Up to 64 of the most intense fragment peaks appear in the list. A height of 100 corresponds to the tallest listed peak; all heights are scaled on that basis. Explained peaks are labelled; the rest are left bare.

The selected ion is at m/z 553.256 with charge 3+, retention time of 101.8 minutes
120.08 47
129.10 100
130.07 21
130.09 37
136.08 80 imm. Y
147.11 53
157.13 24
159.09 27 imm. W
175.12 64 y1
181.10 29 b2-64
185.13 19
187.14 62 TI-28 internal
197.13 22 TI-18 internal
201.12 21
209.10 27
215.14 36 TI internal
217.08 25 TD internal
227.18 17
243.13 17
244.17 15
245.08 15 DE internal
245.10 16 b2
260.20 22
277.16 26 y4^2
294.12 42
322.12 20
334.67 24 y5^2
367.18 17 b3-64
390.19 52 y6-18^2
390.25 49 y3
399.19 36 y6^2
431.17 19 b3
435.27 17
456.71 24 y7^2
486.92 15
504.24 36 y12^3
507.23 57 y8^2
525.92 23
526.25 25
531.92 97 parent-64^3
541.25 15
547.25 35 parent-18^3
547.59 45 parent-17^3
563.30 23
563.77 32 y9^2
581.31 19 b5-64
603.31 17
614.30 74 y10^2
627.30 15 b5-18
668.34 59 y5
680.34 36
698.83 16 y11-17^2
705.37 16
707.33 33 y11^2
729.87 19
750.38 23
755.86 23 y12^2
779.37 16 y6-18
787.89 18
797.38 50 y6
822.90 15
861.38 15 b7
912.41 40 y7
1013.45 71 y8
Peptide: M[Oxidation]PWTITDEDYSKR
How sure: 99%
Modified residues: oxidation on M1 | Chemical formula: C72H108N18O25S | Monoisotopic mass: 1656.7454 Da | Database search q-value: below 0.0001

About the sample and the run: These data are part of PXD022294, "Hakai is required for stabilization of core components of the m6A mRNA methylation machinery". Species: Drosophila melanogaster. Conditions of this sample: strain: S2R+; material: cells; genotype: control knockdown (lacZ dsRNA). Digest: trypsin. Note that the data were acquired on Q Exactive Plus with HCD fragmentation.